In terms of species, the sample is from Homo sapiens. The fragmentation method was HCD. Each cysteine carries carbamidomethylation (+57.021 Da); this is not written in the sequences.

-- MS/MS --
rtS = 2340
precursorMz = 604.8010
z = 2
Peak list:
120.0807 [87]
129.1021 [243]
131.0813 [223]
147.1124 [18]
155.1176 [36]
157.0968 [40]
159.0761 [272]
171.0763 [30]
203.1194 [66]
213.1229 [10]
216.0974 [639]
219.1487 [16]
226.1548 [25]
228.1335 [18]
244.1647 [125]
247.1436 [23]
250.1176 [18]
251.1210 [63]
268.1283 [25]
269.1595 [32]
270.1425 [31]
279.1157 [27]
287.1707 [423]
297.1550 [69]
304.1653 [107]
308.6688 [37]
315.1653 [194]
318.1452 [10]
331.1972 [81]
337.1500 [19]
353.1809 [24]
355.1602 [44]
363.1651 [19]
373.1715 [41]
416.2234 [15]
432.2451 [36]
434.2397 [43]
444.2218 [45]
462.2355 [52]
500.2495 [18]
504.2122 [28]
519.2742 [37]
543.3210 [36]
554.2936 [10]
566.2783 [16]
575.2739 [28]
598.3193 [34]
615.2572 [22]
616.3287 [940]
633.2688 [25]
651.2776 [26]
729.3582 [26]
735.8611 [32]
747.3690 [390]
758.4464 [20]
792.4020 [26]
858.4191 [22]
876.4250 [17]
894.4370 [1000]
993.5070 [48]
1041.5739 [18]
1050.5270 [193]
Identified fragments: 147.1124 y1+ +K; 244.1647 y2+ +P; 331.1972 y3+ +S; 432.2451 y4+ +T; 519.2742 y5+ +S; 616.3287 y6+ +P; 308.6688 y6++; 747.3690 y7+ +M; 894.4370 y8+ +F; 993.5070 y9+ +V; 1050.5270 y10+ +G; 159.0761 b2+ +SA; 216.0974 b3+ +G; 315.1653 b4+ +V; 462.2355 b5+ +F; 129.1021 y1-H2O+; 226.1548 y2-H2O+; 598.3193 y6-H2O+; 729.3582 y7-H2O+; 876.4250 y8-H2O+; 297.1550 b4-H2O+; 444.2218 b5-H2O+; 131.0813 a2+; 287.1707 a4+; 434.2397 a5+; 157.0968 internal-GV; 219.1487 internal-VF-CO; 228.1335 internal-AGV; 247.1436 internal-VF; 251.1210 internal-FM-CO; 279.1157 internal-FM; 304.1653 internal-GVF; 373.1715 internal-PSTS; 120.0807 imm(F)
Top candidate: SAGVFMPSTSPK, very strong, 99%
Modifications: none
Formula: C53H85N13O17S
Error: -2.7 ppm
Matched intensity: 89%
Bonds covered: 10 of 11
Protein: Odontogenic ameloblast-associated protein (ODAM, A1E959)
Location: 236-247
Observed mass: 1207.587 Da
Stretches of unproven order: S1-A2